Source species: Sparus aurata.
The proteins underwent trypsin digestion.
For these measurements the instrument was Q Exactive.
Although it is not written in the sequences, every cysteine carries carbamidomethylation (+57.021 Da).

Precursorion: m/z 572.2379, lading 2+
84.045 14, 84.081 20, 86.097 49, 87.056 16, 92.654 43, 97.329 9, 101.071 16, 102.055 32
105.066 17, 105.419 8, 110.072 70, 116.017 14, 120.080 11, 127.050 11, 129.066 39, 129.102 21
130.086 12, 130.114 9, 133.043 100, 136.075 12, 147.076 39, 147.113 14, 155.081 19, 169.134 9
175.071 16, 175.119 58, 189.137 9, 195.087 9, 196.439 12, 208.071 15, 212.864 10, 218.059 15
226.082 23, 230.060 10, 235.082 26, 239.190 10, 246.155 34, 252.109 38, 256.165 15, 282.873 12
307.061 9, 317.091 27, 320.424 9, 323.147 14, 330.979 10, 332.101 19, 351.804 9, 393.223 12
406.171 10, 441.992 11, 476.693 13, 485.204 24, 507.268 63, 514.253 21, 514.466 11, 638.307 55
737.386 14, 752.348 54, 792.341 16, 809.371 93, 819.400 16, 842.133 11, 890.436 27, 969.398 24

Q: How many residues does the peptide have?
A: The peptide has 10 residues.

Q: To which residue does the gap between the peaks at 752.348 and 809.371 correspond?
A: Peak-to-peak difference 57.023; matches glycine (G), residue mass 57.021.

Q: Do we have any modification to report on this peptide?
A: No modification to report.

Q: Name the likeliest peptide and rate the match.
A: SSCGNMNFAR
P(correct): 0.99

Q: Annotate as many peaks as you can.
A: [(87.056, "Imm-N"), (120.080, "Imm-F"), (133.043, "Imm-C(cam)"), (147.076, "a2"), (175.071, "b2"), (175.119, "y1"), (246.155, "y2"), (317.091, "b3-H2O"), (332.101, "internal CGN"), (393.223, "y3"), (476.693, "y8-NH3 2+"), (485.204, "y8 2+"), (507.268, "y4"), (638.307, "y5"), (752.348, "y6"), (792.341, "y7-NH3"), (809.371, "y7"), (969.398, "y8")]

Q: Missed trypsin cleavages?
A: Count: 0.

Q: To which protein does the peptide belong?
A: TAF15 RNA polymerase II, TATA box binding protein (TBP)-associated factor (taf15, A0A671WAD5), residues 333 to 342.